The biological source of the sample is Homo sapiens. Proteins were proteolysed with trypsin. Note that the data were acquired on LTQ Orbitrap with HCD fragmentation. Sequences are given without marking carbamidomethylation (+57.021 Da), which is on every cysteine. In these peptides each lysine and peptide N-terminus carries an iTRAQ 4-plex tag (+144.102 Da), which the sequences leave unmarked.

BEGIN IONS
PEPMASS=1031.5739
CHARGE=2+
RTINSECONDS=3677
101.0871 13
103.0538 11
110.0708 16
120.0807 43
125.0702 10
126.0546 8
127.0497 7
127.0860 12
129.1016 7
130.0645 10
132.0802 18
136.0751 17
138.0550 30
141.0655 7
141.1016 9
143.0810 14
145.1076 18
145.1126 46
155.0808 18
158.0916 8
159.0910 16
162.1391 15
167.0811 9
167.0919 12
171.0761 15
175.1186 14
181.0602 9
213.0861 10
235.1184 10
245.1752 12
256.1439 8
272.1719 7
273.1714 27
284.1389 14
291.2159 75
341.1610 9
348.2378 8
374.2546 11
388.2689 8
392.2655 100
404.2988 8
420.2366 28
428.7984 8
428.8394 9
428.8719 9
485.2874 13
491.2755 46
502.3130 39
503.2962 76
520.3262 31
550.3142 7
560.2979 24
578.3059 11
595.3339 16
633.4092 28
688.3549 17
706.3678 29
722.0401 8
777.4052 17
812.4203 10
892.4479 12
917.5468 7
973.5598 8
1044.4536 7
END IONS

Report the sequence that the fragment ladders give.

Precursor (2+) at m/z 1031.5739: neutral mass 2061.133 Da.

y ions: C-terminus first, starting mass water plus a proton (19.018):
y1 291.2159: +272.1981 = K(+144.10)
y2 392.2655: +101.0496 = T
y3 520.3262: +128.0607 = Q
y4 633.4092: +113.0830 = L/I
y 973.5598: +340.1506 = unidentified residues
End of the y ladder to MH+: 1088.58 = unidentified residues

From the N-terminus, the b series, with one proton (1.007) as its origin:
b1 273.1714: +272.1641 = Q with the terminal +144.10
b2 420.2366: +147.0652 = F
b3 491.2755: +71.0389 = A
b4 578.3059: +87.0304 = S
b5 706.3678: +128.0619 = Q
b6 777.4052: +71.0374 = A

Joining the ladders at b 777.4052 and y 973.5598: 312.18 = maybe R + R

What the steps support is QFASQA[gap 312.18][gap 340.1506]LQTK; they leave the rest open. Each L may be isoleucine.

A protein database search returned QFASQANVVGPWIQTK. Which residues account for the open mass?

- NVV: calculated 312.180, observed 312.18
- GPW: calculated 340.154, observed 340.1506
The peptide's calculated mass is 2061.125 Da.

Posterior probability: 0.99
Annotated peaks: 291.2159 [y1] | 392.2655 [y2] | 520.3262 [y3] | 633.4092 [y4] | 973.5598 [y7] | 273.1714 [b1] | 420.2366 [b2] | 491.2755 [b3] | 578.3059 [b4] | 706.3678 [b5] | 777.4052 [b6] | 374.2546 [y2-H2O] | 502.3130 [y3-H2O] | 503.2962 [y3-NH3] | 560.2979 [b4-H2O] | 688.3549 [b5-H2O] | 245.1752 [a1] | 550.3142 [a4] | 127.0860 [internal-GP-CO] | 155.0808 [internal-GP] | 256.1439 [internal-PW-CO] | 284.1389 [internal-PW] | 341.1610 [internal-GPW] | 120.0807 [immonium F] | 159.0910 [immonium W]